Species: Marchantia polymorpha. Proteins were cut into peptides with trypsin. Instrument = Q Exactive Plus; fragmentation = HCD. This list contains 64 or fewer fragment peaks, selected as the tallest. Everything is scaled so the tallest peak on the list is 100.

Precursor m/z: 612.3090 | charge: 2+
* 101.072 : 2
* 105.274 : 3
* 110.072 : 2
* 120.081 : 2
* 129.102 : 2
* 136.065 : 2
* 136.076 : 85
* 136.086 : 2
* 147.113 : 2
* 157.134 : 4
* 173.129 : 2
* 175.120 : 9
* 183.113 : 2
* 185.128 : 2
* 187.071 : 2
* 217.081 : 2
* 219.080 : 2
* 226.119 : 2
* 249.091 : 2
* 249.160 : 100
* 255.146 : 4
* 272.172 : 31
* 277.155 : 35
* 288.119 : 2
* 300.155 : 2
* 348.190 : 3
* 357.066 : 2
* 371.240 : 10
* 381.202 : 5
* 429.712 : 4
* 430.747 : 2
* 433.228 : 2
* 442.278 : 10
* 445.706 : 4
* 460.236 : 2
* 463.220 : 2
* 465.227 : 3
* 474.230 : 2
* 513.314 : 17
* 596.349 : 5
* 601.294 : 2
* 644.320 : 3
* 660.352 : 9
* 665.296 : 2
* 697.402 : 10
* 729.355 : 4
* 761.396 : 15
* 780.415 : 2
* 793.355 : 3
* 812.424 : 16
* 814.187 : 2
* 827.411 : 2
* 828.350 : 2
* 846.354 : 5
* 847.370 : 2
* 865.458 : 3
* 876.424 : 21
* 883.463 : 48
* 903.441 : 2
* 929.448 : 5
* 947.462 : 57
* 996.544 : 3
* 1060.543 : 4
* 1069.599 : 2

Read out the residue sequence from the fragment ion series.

With m/z 612.3090 and charge 2+, the precursor has a neutral mass of 1222.603 Da.

y series, C-terminal end first, starting from the mass of water plus a proton (19.018):
y1 175.120: +156.102 = R
y2 272.172: +97.052 = P
y3 371.240: +99.068 = V
y4 442.278: +71.038 = A
y5 513.314: +71.036 = A
y6 660.352: +147.038 = M(+15.99)
y7 761.396: +101.044 = T
y8 876.424: +115.028 = D
y9 947.462: +71.038 = A
y10 1060.543: +113.081 = L/I
Whole peptide (MH+) minus the last y ion: 163.07 = Y

b-ion ladder, read starting at the N-terminus, from a single proton (1.007):
b2 277.155: +276.148 = maybe L/I + Y; order not shown
b3 348.190: +71.035 = A
b4 463.220: +115.030 = D

The peptide matched here is YLADTM(+15.99)AAVPR; its mass is calculated as 1222.602 Da. Note that the steps do not separate L from I.

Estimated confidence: 99%
Marked peaks: y1+ at 175.120, y2+ at 272.172, y3+ at 371.240, y4+ at 442.278, y5+ at 513.314, y6+ at 660.352, y7+ at 761.396, y7++ at 381.202, y8+ at 876.424, y9+ at 947.462, y9++ at 474.230, y10+ at 1060.543, b2+ at 277.155, b3+ at 348.190, b4+ at 463.220, y2-NH3+ at 255.146, y6-CH4SO+ at 596.349, y7-CH4SO+ at 697.402, y8-CH4SO+ at 812.424, y8-H2O++ at 429.712, y9-CH4SO+ at 883.463, y9-H2O+ at 929.448, y9-H2O++ at 465.227, y10-CH4SO+ at 996.544, a2+ at 249.160, int(LA-CO) at 157.134, int(LA) at 185.128, int(AD) at 187.071, int(DT) at 217.081, int(M(+15.99)A) at 219.080, int(TM(+15.99)) at 249.091, int(ADT) at 288.119, int(LAD) at 300.155, imm. Y at 136.076